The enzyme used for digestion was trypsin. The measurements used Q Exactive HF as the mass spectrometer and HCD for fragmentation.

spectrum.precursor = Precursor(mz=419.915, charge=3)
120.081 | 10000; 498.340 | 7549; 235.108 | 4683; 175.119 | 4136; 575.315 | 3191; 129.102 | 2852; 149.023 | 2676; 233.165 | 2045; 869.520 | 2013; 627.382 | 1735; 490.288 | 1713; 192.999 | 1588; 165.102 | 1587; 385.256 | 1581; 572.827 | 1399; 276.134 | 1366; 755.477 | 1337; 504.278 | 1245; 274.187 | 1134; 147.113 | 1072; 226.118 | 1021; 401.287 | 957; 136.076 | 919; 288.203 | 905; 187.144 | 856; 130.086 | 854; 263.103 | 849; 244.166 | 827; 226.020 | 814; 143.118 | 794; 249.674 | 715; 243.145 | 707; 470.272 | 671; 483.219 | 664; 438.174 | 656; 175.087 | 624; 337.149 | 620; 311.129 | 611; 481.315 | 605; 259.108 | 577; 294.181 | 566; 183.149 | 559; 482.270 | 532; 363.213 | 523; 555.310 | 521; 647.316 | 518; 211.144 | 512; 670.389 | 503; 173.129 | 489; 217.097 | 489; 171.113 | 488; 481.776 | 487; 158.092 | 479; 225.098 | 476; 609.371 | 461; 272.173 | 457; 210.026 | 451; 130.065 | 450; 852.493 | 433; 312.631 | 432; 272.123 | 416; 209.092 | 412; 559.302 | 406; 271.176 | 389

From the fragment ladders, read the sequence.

Converting the precursor at m/z 419.915 (3+) to neutral mass gives 1256.723 Da.

y ladder from the C-terminus, baseline water + proton = 19.018:
y1 175.119: +156.101 = R
y2 288.203: +113.084 = L/I
y3 401.287: +113.084 = L/I
y4 498.340: +97.053 = P
y5 627.382: +129.042 = E
y6 755.477: +128.095 = K
y7 869.520: +114.043 = N
Step from the last y ion to MH+: 388.21 = a stretch that the mass alone does not identify

From these steps alone: <gap 388.21>NKEPLLR. Mass does not tell L from I, so L stands for either.

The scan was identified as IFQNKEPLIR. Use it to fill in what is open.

- IFQ: calculated 388.211, observed 388.21
Its calculated mass is 1256.724 Da, and the precursor gives 1256.723.

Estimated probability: 0.99
What each peak is: y1 +R 175.119; y2 +I 288.203; y3 +L 401.287; y4 +P 498.340; y4^2 249.674; y5 +E 627.382; y6 +K 755.477; y7 +N 869.520; y9^2 +FQ 572.827; y1-NH3 158.092; y2-NH3 271.176; y4-NH3 481.315; y5-H2O 609.371; y7-NH3 852.493; y8-H2O^2 490.288; a2 233.165; internal-PL-CO 183.149; internal-PL 211.144; internal-NK 243.145; internal-FQ 276.134; imm. F 120.081